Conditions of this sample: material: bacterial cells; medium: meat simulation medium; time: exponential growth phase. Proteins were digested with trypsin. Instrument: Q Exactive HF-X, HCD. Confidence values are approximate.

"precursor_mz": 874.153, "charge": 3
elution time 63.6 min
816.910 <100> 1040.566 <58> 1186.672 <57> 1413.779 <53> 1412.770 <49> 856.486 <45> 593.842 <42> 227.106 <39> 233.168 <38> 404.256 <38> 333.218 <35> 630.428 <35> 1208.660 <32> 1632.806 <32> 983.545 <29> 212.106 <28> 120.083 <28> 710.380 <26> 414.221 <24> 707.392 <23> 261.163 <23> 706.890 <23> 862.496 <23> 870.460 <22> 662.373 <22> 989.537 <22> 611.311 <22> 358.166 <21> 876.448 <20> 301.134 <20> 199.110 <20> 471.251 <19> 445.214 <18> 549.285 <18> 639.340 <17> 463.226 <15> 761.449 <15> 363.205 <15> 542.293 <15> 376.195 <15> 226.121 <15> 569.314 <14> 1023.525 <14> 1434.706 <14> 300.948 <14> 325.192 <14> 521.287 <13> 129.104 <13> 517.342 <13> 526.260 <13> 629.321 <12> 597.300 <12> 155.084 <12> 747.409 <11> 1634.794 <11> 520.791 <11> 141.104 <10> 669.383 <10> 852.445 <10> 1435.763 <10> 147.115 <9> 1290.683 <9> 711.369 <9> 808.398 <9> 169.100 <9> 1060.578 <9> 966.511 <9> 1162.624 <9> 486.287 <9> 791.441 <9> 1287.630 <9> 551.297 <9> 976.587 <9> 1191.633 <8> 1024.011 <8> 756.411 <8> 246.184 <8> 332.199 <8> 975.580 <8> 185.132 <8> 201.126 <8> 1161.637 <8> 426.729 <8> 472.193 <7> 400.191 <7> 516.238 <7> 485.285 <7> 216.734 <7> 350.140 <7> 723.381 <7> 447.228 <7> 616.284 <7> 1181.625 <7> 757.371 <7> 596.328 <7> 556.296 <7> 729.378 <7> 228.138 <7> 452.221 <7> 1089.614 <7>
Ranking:
- FLH[+57.0215]TLSNLGPAPEPNLTVLWSTR: leaning, 70%
- anything else: doubtful, 30%
Annotation: 120.083 -> imm. F, 226.121 -> GPA internal, 233.168 -> a2, 261.163 -> b2, 325.192 -> PNL internal, 363.205 -> y3, 426.729 -> b7-H2O(2+), 520.791 -> b9(2+), 549.285 -> y4, 556.296 -> b4, 569.314 -> b10(2+), 593.842 -> y10(2+), 662.373 -> y5, 669.383 -> b5, 706.890 -> y12(2+), 707.392 -> y12(2+)+i, 756.411 -> b6, 761.449 -> y6, 852.445 -> b7-H2O, 862.496 -> y7, 870.460 -> b7, 966.511 -> b8-NH3, 975.580 -> y8, 976.587 -> y8+i, 983.545 -> b8, 1040.566 -> b9, 1089.614 -> y9, 1186.672 -> y10, 1191.633 -> b11-NH3, 1208.660 -> b11, 1412.770 -> y12, 1413.779 -> y12+i